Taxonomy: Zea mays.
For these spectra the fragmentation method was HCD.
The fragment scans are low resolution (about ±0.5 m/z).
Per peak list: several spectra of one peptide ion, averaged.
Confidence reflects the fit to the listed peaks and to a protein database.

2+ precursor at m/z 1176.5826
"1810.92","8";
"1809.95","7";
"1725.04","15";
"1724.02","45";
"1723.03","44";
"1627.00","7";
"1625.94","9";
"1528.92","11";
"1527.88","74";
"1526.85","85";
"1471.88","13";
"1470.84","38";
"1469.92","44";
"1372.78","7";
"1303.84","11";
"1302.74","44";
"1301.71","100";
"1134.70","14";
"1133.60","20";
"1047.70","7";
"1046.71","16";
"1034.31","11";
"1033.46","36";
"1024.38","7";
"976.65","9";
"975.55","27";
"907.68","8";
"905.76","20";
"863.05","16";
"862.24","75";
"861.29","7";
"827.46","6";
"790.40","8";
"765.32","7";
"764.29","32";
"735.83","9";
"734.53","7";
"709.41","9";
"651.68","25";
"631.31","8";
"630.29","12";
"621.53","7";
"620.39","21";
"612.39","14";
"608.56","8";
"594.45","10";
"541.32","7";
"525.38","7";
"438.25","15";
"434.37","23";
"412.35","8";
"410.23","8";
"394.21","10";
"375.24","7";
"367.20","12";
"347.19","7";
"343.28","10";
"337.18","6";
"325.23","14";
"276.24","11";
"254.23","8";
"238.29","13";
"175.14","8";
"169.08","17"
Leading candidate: EASPASSPVGPAPASAGGQIWSATR (0.99)
Modifications: none | Formula: C101H158N30O35 | Monoisotopic mass: 2351.1506 Da | Bonds covered: 15 of 24 | Stretches of unproven order: E1-S6, P13-A14, G17-I20
Matched peaks:
  175.14 y1
  276.24 y2
  347.19 y3
  367.20 b4-H2O
  434.37 y4
  438.25 b5-H2O
  525.38 b6-H2O
  612.39 b7-H2O
  620.39 y5
  621.53 y5 isotope
  630.29 b7
  651.68 y13^2
  709.41 b8-H2O
  735.83 y15^2
  764.29 y16^2
  862.24 y18^2
  905.76 y19^2
  975.55 y9
  976.65 y9 isotope
  1033.46 y22^2 or b12-H2O
  1046.71 y10
  1047.70 y10 isotope
  1133.60 y11
  1134.70 y11 isotope
  1301.71 y13
  1302.74 y13 isotope
  1372.78 y14
  1469.92 y15
  1470.84 y15 isotope
  1526.85 y16
  1527.88 y16 isotope
  1625.94 y17
  1627.00 y17 isotope
  1723.03 y18
  1724.02 y18 isotope
  1809.95 y19
  1810.92 y19 isotope